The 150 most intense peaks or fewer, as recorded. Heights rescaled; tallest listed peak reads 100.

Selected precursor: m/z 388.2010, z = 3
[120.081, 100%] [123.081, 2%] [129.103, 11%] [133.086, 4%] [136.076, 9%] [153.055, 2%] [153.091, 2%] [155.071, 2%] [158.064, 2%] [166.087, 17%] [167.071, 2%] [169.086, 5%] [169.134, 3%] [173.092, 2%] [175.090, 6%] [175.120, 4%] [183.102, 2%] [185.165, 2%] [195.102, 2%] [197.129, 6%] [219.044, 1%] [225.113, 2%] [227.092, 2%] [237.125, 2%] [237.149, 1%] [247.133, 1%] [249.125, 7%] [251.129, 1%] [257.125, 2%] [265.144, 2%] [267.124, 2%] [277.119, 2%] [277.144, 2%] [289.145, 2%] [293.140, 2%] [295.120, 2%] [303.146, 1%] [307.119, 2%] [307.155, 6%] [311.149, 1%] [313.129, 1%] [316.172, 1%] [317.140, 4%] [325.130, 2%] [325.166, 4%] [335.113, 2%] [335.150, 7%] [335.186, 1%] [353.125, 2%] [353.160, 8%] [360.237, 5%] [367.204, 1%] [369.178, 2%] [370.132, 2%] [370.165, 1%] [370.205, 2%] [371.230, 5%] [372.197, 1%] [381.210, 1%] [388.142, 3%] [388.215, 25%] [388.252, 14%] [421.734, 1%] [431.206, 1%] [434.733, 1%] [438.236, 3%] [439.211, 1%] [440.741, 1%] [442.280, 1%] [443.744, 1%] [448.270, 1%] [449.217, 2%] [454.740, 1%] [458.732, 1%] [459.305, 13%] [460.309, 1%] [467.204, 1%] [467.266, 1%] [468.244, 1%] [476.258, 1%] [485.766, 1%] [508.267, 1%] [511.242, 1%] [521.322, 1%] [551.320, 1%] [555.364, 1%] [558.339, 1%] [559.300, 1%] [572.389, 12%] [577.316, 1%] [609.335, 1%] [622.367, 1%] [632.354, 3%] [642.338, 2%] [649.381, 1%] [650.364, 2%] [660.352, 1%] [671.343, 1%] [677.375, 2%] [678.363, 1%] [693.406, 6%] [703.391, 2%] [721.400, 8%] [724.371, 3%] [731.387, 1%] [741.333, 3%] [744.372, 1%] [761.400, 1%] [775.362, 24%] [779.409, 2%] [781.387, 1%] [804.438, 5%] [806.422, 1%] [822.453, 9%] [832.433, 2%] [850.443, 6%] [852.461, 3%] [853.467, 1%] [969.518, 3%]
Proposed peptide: FEYRKTTAF (low); alternatively EALAKHEAFF (very low)
More than one peptide fits the precursor and some of the fragments.
Measured neutral mass: 1161.581 Da
Fragment ions (first sequence): 120.08 imm F | 136.08 imm Y | 166.09 y1+ | 237.13 y2+ | 249.13 a2+ | 277.12 b2+ | 431.21 int EYR-H2O | 434.73 y7-H2O++ | 439.21 y4+ | 443.74 y7++ | 448.27 int YRK | 449.22 int EYR | 454.74 b7-H2O++ | 508.27 y8++ | 724.37 b5+

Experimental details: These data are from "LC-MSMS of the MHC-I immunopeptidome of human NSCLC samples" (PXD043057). The specimen is from Homo sapiens. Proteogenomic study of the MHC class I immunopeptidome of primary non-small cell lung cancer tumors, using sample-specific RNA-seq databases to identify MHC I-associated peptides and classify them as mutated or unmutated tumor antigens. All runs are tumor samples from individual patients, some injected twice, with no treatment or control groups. Recorded for this sample: material: lung tumor tissue; clinical group: non-small cell lung carcinoma; extract: MHC class I immunoprecipitation (W6/32), eluted peptides. The peptides went into the measurement without being digested by a protease. The data come from orbitrap.